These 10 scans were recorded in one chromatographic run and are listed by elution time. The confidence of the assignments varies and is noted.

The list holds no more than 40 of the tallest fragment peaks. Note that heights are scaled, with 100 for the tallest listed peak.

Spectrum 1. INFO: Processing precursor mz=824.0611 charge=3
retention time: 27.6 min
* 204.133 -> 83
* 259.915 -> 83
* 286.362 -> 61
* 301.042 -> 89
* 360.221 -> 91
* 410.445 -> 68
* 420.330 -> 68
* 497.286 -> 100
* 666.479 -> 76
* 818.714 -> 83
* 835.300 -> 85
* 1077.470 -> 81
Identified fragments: {"y2": 204.133, "y4": 360.221, "y5": 497.286}
Interpretation: ISGC[Carbamidomethyl]HNSC[Carbamidomethyl]AQHHISTIGLHGVGK
P(correct): 0.60
Not ruled out: something unlisted [0.40]

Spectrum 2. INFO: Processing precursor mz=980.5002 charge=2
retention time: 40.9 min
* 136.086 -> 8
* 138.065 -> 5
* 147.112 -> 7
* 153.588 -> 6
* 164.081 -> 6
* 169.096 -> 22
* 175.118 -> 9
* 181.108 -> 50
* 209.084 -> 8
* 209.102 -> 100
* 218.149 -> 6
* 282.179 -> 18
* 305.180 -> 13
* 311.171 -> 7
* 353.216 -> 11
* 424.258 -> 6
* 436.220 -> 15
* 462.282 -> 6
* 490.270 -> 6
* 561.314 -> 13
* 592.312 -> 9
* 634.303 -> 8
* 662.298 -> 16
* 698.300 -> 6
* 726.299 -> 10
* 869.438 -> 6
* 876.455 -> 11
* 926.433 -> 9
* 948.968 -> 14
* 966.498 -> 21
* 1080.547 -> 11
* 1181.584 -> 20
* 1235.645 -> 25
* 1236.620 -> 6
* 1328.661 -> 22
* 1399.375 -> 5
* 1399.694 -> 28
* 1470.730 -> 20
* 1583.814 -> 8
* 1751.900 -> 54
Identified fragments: {"y1": 175.118, "y7": 869.438, "y8": 966.498, "y9": 1080.547, "y10": 1181.584, "y11": 1328.661, "y12": 1399.694, "y13": 1470.730, "y14": 1583.814, "y16": 1751.900, "y16²⁺": 876.455, "b2": 209.102, "b5": 490.270, "b6": 561.314, "a2": 181.108, "a5": 462.282, "int(AP)": 169.096, "int(PAL)": 282.179, "int(APAL)": 353.216, "int(PALAA)": 424.258}
Interpretation: HAPALAAFTNPTTNSYKR
P(correct): 0.99
Not ruled out: none
Elemental formula: C87H134N26O26
Protein match: Glutamine synthetase (glnA, A0A0K2G9R8)
Probable second peptide in the scan: AM[Oxidation]GGQQHPVLGNYGVMSAK, charge 2, m/z 980.97; its peaks: y1 147.112, y2 218.149, y3 305.180, y4 436.220, y6 592.312, b7 726.299, y9 926.433, y12 1235.645

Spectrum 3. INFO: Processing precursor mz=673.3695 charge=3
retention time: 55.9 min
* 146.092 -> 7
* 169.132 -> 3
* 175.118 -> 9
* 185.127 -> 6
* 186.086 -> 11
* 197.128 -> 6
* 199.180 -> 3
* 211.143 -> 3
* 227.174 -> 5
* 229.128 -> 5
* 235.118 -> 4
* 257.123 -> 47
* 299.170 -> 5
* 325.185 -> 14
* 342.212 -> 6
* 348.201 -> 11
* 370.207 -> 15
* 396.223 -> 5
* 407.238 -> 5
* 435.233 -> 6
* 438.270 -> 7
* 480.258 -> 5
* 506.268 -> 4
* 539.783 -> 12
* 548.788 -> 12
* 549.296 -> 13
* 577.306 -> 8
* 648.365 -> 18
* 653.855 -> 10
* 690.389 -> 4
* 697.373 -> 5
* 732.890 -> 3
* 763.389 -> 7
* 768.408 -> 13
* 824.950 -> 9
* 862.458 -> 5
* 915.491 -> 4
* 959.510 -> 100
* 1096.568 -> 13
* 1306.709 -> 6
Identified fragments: {"y1": 175.118, "y6": 648.365, "y7": 763.389, "y8": 862.458, "y9": 959.510, "y9²⁺": 480.258, "y10": 1096.568, "y10²⁺": 548.788, "y12": 1306.709, "y12²⁺": 653.855, "y13²⁺": 697.373, "y14²⁺": 732.890, "y15²⁺": 768.408, "y16²⁺": 824.950, "b3": 257.123, "b4": 370.207, "y10-H2O²⁺": 539.783, "a3": 229.128, "a4": 342.212, "int(PV-CO)": 169.132, "int(LA)": 185.127, "int(GQ)": 186.086, "int(PV)": 197.128, "int(LL-CO)": 199.180, "int(PL)": 211.143, "int(LL)": 227.174, "int(HP)": 235.118, "int(GQL)": 299.170, "int(PLH)": 348.201, "int(SPLH)": 435.233}
Interpretation: AGQLLAASPLHPVDTATTVR
P(correct): 0.99
Not ruled out: none
Elemental formula: C88H148N26O28
Protein match: YCII-related domain-containing protein (NITMOv2_0457, A0A0K2G7F8)

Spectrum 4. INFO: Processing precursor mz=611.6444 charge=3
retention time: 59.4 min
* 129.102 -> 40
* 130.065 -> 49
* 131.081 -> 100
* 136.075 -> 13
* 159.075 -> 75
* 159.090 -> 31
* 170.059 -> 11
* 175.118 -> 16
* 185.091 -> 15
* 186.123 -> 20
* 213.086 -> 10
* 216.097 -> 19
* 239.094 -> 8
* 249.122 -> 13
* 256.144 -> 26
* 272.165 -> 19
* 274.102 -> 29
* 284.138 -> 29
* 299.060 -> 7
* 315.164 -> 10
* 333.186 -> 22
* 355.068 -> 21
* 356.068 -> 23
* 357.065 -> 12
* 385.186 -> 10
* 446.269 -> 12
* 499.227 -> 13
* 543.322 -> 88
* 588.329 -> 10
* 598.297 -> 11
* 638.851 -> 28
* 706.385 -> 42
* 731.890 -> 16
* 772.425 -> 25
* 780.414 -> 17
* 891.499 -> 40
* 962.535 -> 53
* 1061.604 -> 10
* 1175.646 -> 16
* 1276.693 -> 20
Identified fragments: {"y1": 175.118, "y3": 333.186, "y4": 446.269, "y5": 543.322, "y5²⁺": 272.165, "y6": 706.385, "y8": 891.499, "y9": 962.535, "y10": 1061.604, "y11": 1175.646, "y11²⁺": 588.329, "y12": 1276.693, "y12²⁺": 638.851, "y13²⁺": 731.890, "y14²⁺": 780.414, "b2": 159.075, "b3": 274.102, "a2": 131.081, "int(DP-CO)": 185.091, "int(GK)": 186.123, "int(DP)": 213.086, "int(TN)": 216.097, "int(PW-CO)": 256.144, "int(PW)": 284.138, "int(TNV)": 315.164, "int(PWT)": 385.186, "int(PWTN)": 499.227, "int(PWTNV)": 598.297, "immonium Y": 136.075, "immonium W": 159.090}
Interpretation: SADPWTNVAGKYPIGTR
P(correct): 0.99
Not ruled out: none
Elemental formula: C82H125N23O25
Protein match: Small ribosomal subunit protein bS1 (rpsA, A0A0K2G782)

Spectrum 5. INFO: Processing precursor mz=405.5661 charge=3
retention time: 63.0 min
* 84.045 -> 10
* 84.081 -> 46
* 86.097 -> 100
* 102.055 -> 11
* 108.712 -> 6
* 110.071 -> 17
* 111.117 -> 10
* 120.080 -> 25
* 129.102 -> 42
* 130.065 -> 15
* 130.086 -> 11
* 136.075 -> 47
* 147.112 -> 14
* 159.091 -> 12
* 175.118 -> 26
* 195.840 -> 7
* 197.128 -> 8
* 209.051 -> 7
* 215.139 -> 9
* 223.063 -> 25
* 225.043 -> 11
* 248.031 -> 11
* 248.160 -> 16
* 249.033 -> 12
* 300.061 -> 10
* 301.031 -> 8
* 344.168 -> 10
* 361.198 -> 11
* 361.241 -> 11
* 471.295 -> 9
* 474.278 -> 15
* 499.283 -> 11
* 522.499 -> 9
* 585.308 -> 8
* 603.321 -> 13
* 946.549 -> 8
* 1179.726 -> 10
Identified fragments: {"y1": 175.118, "y2": 361.198, "y3": 474.278, "y4": 603.321, "b5": 499.283, "y2-NH3": 344.168, "y4-H2O": 585.308, "immonium E-H2O": 84.045, "immonium K-NH3": 84.081, "immonium L/I": 86.097, "immonium E": 102.055, "immonium W": 159.091}
Interpretation: AAKDLIELWR
P(correct): 0.95
Not ruled out: none
Elemental formula: C56H91N15O15
Protein match: DNA2/NAM7 helicase helicase domain-containing protein (NITMOv2_0128, A0A0K2G6J9)

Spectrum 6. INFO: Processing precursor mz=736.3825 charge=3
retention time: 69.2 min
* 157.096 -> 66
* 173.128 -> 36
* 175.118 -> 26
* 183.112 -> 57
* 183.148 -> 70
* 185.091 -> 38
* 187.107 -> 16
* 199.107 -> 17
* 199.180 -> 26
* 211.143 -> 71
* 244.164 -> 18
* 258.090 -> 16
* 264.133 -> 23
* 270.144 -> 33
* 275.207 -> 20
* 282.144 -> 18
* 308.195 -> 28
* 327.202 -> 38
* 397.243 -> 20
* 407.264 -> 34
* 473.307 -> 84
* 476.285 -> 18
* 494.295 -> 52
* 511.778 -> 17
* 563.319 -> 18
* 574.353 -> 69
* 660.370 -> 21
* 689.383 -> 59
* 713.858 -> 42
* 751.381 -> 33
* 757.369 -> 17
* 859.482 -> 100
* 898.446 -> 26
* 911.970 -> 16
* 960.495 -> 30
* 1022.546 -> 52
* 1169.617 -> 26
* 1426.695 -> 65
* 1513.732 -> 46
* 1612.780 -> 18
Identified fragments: {"y2": 275.207, "y4": 473.307, "y5": 574.353, "y6": 689.383, "y8": 859.482, "y9": 1022.546, "y9²⁺": 511.778, "y10": 1169.617, "y12": 1426.695, "y12²⁺": 713.858, "y13": 1513.732, "y13²⁺": 757.369, "y16²⁺": 911.970, "y17²⁺": 960.495, "b2-H2O": 183.112, "b3-H2O": 270.144, "a2": 173.128, "int(SP-CO)": 157.096, "int(PI-CO)": 183.148, "int(SP)": 185.091, "int(VS)": 187.107, "int(TP)": 199.107, "int(PI)": 211.143, "int(PC[Carbamidomethyl])": 258.090, "int(SPP-H2O)": 264.133, "int(SPP)": 282.144, "int(PPI)": 308.195, "int(PTK)": 327.202, "int(PIVS)": 397.243, "int(PPIV)": 407.264, "int(PPIVS)": 494.295}
Interpretation: ISSPPIVSPC[Carbamidomethyl]FYGIDTPTKK
P(correct): 0.99
Not ruled out: none
Elemental formula: C101H159N23O30S
Protein match: Amidophosphoribosyltransferase (purF, A0A0K2GAX0)

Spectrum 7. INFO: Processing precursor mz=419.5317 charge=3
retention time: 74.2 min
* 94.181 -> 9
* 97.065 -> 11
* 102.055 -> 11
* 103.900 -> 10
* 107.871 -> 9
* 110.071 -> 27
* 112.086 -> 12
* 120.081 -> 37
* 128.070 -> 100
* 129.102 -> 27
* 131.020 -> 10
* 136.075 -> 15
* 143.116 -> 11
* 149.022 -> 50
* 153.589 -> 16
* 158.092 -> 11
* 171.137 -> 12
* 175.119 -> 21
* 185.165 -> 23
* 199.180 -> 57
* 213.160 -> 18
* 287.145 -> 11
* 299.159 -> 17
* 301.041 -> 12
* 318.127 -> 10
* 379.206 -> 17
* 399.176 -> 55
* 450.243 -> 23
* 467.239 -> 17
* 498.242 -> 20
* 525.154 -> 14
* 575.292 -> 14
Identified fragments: nothing assigned
Interpretation: no reliable match

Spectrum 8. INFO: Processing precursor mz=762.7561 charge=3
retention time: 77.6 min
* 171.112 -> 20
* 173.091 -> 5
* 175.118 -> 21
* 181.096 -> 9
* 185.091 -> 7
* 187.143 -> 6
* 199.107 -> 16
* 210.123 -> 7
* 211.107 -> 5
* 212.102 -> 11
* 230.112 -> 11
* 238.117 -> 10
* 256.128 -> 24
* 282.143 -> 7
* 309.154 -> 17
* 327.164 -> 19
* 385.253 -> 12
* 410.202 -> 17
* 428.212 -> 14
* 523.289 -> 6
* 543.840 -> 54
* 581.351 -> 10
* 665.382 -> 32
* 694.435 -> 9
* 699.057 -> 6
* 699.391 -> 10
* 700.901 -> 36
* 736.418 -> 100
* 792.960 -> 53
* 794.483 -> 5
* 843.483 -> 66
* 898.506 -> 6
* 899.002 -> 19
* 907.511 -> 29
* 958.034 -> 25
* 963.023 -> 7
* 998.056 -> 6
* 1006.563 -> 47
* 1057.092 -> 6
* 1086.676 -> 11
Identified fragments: nothing assigned
Interpretation: no confident match

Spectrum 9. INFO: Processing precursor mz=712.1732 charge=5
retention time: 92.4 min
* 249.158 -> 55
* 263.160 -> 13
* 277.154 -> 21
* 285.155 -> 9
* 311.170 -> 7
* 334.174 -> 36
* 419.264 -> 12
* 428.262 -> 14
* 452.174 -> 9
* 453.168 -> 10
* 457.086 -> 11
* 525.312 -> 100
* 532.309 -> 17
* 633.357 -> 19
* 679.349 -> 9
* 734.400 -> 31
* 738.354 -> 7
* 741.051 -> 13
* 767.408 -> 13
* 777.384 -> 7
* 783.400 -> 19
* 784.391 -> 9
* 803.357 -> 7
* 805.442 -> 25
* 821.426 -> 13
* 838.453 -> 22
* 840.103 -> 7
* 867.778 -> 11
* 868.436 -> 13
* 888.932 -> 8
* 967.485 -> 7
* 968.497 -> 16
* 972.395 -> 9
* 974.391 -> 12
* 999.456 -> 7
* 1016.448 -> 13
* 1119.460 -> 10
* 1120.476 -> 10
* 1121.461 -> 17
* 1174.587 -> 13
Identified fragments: nothing assigned
Interpretation: unidentified

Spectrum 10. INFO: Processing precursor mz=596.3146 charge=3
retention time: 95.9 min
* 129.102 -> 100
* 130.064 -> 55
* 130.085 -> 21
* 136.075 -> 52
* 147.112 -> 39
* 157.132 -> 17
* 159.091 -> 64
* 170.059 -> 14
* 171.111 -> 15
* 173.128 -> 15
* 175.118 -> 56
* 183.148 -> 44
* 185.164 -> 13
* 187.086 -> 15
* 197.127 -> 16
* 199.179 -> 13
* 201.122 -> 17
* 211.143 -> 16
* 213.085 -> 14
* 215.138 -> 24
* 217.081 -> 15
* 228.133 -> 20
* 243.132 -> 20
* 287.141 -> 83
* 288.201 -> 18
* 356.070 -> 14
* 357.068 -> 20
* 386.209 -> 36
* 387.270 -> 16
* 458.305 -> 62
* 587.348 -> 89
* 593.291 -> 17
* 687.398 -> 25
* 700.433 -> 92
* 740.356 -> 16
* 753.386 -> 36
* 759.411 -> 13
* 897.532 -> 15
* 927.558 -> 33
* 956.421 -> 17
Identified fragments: {"y1": 175.118, "y2": 288.201, "y3": 387.270, "y4": 458.305, "y5": 587.348, "y6": 700.433, "y9": 927.558, "int(GGI)": 228.133, "immonium W": 159.091}
Interpretation: EKTDEAWGGILEAVLR
P(correct): 0.90
Not ruled out: none
Elemental formula: C79H127N21O26
Protein match: Histidine biosynthesis bifunctional protein HisIE (hisI, A0A0K2G8U1)

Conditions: Organism of origin: Nitrospira moscoviensis. Deep discovery proteomics of the nitrite-oxidizing bacterium Nitrospira moscoviensis grown on nitrite in a membrane bioreactor, to confirm expression of a genome-scale metabolic model. A soluble/whole-cell protein digest was split into 8 high pH reversed-phase fractions, and a membrane protein fraction was digested with five protease schemes; each was injected in duplicate. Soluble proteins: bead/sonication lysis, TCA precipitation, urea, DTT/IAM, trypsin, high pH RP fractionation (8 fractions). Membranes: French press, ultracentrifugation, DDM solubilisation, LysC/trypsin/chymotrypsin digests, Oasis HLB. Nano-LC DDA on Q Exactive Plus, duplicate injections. Conditions of this sample: run type: fraction series; strain: M-1; genome: NZ_CP011801.1; material: cells; medium: NOB mineral salts medium with nitrite; setting: membrane bioreactor, steady state; extract: soluble protein fraction, high pH reversed-phase fractionated; fraction: high pH fraction 6. Cleavage enzyme: trypsin.